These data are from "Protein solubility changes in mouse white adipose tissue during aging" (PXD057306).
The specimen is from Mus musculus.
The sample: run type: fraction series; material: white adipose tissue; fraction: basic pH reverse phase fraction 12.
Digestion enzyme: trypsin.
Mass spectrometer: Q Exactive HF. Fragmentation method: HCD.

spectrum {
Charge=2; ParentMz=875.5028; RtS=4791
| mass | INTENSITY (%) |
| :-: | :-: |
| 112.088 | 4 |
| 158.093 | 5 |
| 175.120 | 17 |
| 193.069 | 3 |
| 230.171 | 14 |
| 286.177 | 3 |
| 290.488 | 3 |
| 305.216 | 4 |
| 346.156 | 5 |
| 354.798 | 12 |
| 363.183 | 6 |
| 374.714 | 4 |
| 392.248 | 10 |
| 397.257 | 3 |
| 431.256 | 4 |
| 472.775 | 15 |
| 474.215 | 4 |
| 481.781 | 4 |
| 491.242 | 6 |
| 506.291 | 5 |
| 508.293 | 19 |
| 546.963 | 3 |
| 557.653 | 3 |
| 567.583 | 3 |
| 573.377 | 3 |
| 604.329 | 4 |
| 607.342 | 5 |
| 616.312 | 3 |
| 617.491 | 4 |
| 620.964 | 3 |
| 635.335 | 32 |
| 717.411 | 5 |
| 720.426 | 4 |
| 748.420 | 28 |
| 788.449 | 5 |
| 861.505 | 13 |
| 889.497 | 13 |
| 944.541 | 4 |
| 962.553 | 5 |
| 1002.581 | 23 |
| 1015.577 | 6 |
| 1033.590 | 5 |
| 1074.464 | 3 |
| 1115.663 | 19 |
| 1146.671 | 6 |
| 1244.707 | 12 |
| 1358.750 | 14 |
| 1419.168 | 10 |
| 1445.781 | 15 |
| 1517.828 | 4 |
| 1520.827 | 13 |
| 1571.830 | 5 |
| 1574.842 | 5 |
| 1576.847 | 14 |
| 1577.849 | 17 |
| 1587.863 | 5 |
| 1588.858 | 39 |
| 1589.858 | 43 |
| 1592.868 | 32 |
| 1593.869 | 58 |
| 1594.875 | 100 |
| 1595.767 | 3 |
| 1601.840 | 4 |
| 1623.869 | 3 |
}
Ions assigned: 175.120 = y1; 363.183 = y3; 491.242 = y4; 604.329 = y5; 717.411 = y6; 788.449 = y7; 889.497 = y8; 1002.581 = y9; 1115.663 = y10; 1244.707 = y11; 1358.750 = y12; 392.248 = b1; 506.291 = b2; 635.335 = b3; 748.420 = b4; 861.505 = b5; 962.553 = b6; 1033.590 = b7; 1146.671 = b8; 158.093 = y1-NH3; 346.156 = y3-NH3; 474.215 = y4-NH3; 944.541 = b6-H2O; 1015.577 = b7-H2O; 607.342 = a3; 720.426 = a4; 286.177 = internal LTA; 112.088 = immonium R-NH3; 305.216 = intact tag
Likeliest peptide: (+304.21)-SNEILTAIIQGMR
Confidence: confident
Modified residues: a TMTpro tag on the N-terminus
Theoretical neutral mass: 1748.9779 Da
Share of listed intensity explained: 36%
Order not shown by the fragments: G11-M12